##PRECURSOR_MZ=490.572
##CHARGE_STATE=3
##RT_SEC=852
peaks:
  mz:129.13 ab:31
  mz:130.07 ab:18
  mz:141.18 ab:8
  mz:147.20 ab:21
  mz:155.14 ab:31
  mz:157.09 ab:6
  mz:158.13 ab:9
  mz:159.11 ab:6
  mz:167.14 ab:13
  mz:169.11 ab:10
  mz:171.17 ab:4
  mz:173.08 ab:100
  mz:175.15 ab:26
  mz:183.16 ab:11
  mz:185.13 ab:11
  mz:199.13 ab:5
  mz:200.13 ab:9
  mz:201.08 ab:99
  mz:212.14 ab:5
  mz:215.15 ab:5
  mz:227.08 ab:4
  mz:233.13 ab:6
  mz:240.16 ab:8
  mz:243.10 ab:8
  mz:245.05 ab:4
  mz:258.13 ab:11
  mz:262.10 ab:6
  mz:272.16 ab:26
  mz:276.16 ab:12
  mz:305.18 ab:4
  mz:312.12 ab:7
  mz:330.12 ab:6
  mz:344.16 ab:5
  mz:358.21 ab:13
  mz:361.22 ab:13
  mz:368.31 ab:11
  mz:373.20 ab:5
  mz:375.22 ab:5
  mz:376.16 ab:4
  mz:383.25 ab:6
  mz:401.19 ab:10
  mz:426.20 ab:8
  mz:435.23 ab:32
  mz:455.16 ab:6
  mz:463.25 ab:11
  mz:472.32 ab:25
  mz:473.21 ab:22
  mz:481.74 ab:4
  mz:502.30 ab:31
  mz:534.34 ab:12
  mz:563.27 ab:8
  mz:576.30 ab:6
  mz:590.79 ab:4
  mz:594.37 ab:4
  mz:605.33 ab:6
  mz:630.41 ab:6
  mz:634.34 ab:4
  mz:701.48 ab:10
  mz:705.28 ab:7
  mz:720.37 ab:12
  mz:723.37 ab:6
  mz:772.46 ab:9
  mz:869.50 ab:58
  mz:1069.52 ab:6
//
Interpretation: AEAEAEPAAKPEEK
Certainty: 0.99
Share of listed intensity explained: 57% | Bond coverage: 11 of 13 | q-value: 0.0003 | Protein: RRM domain-containing protein (AB1Y20_020853, A0AB34JYM3) | Observed mass: 1468.694 Da | Stretches of unproven order: A1-E2, P11-E12
Interpreted peaks: a2 at 173.08, b2 at 201.08, y8 at 869.50, y8^2 at 435.23, y4 at 502.30, y1-H2O at 129.13, b3 at 272.16, b5 at 472.32, y1 at 147.20, y2 at 276.16, b2-H2O at 183.16, y2-H2O or y7^3 at 258.13, b4 at 401.19, y6 at 701.48, y7 at 772.46, y5 at 630.41, y10 at 1069.52, b4-H2O at 383.25, a4 at 373.20, y11-H2O^2 at 590.79

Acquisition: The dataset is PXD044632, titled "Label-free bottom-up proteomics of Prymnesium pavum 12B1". Organism(s): Prymnesium parvum. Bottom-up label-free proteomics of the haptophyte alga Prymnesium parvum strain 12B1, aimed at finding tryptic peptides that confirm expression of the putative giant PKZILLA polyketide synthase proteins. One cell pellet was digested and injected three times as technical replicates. Sample details: strain: 12B1; material: lyophilized cell pellet; extract: tryptic peptides (urea/SDS lysate). Protease: trypsin. The spectra come from Orbitrap Fusion, and fragmentation was by HCD. Low-resolution MS/MS; allow 0.5 m/z on fragment masses.